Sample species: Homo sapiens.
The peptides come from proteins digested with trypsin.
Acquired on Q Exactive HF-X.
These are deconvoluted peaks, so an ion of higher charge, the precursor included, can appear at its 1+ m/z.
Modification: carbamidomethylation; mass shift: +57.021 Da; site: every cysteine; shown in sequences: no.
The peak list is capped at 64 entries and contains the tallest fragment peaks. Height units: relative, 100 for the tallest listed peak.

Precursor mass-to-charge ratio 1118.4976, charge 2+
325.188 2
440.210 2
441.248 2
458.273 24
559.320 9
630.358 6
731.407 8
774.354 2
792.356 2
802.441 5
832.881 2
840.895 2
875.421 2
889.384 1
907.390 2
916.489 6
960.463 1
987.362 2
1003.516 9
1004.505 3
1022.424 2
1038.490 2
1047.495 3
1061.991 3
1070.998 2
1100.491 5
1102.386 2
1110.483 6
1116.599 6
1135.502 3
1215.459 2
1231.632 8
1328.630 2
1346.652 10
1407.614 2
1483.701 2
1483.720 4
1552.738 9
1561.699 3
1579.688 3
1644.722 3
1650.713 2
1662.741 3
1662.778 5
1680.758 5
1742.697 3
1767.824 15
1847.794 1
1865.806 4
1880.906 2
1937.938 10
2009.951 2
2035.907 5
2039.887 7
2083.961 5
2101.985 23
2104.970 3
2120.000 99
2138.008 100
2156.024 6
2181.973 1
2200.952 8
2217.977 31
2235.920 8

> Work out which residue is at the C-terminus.
R, arginine.

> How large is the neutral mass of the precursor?
Applying (m/z − 1.00728) × 2 yields 2234.981 Da.

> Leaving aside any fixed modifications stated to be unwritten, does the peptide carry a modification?
Yes. What should be reported: phosphorylation on S7.

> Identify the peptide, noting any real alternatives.
EAGLSQS(ph)HDDLSNATATPSVR
P(correct): 0.98
Next best: none

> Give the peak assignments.
440.210 is b5-H2O, 441.248 is y4-NH3, 458.273 is y4, 559.320 is y5, 630.358 is y6, 731.407 is y7, 792.356 is b8-H3PO4, 802.441 is y8, 840.895 is y16-H3PO4^2+, 907.390 is b9-H3PO4, 916.489 is y9, 987.362 is b9-H2O, 1003.516 is y10, 1022.424 is b10-H3PO4, 1102.386 is b10-H2O, 1116.599 is y11, 1135.502 is b11-H3PO4, 1215.459 is b11-H2O, 1231.632 is y12, 1346.652 is y13, 1407.614 is b14-H3PO4, 1483.720 is y14, 1552.738 is y15-H3PO4, 1579.688 is b16-H3PO4, 1650.713 is y15, 1680.758 is b17-H3PO4, 1767.824 is y17-H3PO4, 1847.794 is y17-H2O, 1865.806 is y17, 1880.906 is y18-H3PO4, 1937.938 is y19-H3PO4, 2035.907 is y19